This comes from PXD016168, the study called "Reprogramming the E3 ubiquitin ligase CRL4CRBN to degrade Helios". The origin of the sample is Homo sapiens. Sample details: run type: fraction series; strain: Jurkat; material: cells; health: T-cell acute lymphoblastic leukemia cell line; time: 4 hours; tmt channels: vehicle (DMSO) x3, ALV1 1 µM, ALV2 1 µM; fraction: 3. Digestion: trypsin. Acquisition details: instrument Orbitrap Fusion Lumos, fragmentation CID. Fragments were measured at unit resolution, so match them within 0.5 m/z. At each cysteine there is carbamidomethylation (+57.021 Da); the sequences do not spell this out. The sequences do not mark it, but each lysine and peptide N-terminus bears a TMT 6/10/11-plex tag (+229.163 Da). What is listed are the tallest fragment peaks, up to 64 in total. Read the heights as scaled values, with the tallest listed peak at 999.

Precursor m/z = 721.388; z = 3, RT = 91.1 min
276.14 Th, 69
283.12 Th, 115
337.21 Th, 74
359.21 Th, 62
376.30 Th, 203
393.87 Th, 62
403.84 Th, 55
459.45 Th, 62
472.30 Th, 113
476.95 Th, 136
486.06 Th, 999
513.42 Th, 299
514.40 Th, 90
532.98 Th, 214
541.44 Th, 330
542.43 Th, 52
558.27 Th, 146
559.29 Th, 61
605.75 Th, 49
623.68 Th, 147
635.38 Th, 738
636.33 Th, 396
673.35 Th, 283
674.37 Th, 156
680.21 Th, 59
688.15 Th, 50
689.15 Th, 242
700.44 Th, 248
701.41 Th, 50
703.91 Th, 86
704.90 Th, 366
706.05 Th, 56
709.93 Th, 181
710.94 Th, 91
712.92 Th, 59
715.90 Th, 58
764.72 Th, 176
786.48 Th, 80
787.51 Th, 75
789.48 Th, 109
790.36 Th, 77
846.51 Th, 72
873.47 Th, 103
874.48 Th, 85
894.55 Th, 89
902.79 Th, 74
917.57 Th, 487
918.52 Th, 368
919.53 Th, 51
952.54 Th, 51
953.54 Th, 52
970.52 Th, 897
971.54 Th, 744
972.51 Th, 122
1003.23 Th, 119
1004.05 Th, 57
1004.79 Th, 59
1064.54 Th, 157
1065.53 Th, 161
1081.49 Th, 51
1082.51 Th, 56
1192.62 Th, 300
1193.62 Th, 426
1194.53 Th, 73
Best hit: EIYPGQFQPSLCHK
Reliability: 0.99
Mods: only the fixed ones; Formula: C93[13C]8H154N22[15N]2O26S; Explained intensity: 59%; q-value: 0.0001; From protein: NAD-dependent protein deacetylase sirtuin-1 (SIRT1, Q96EB6); Position in protein: 315-328; Protein's organism: Homo sapiens; Measured neutral mass: 2161.142 Da; Stretches of unproven order: E1-I2
Ion assignments: y3++ 337.21 | y1 376.30 | y4++ 393.87 | b2 472.30 | y6++ 486.06 | y2 513.42 | y2 isotope 514.40 | b7++ 532.98 | y8++ 623.68 | b3 635.38 | b3 isotope 636.33 | y3 673.35 | y3 isotope 674.37 | b10++ 689.15 | y10++ 715.90 | y11++ 764.72 | y4 786.48 | b5 789.48 | y5 873.47 | b6 917.57 | b6 isotope 918.52 | y6-H2O 952.54 | y6-NH3 953.54 | y6 970.52 | b7 1064.54 | b8 1192.62